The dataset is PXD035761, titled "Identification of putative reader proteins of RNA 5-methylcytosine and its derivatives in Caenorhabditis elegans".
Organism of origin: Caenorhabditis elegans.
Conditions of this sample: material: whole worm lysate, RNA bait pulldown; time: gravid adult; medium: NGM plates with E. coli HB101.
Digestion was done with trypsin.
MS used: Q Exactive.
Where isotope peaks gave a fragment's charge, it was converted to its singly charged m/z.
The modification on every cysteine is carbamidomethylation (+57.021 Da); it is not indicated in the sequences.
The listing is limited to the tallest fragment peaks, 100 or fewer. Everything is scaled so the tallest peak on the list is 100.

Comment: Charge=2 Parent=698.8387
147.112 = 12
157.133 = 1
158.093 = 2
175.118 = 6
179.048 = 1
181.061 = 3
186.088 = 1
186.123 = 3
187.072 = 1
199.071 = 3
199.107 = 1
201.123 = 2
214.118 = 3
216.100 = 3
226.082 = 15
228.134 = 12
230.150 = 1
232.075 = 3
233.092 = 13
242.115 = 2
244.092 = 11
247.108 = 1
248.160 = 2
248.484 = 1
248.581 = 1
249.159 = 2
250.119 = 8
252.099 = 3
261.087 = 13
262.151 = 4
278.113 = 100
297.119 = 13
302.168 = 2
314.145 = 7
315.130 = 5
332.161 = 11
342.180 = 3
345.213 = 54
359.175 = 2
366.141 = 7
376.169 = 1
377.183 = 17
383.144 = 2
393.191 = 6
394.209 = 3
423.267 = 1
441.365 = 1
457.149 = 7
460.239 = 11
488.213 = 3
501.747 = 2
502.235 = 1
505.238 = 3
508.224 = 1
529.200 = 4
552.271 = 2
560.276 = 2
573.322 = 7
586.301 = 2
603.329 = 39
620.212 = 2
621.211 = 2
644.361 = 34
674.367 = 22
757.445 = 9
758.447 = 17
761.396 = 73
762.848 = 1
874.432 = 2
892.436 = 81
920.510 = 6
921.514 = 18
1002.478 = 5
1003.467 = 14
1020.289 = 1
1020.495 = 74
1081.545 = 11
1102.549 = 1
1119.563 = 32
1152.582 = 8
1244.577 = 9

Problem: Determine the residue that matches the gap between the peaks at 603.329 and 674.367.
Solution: Difference 71.038, in line with alanine (A) (residue mass 71.037).

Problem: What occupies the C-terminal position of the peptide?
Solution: R = arginine.

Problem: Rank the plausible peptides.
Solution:
1. YNVQMSAPIMSR (prob. 0.99)

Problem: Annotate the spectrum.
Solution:
278.113,b2
892.436,y8
1020.495,y9
761.396,y7
603.329,y5
1119.563,y10
674.367,y6
377.183,b3
1003.467,y9-NH3
261.087,b2-NH3
228.134,internal VQ
332.161,internal IMS
250.119,a2
175.118,y1
393.191,y3
1002.478,y9-H2O
262.151,y2
505.238,b4
214.118,internal NV
488.213,b4-NH3
186.123,internal NV-CO
501.747,y9-H2O^2
586.301,y5-NH3
874.432,y8-H2O
158.093,y1-NH3
359.175,b3-H2O
376.169,y3-NH3
502.235,y9-NH3^2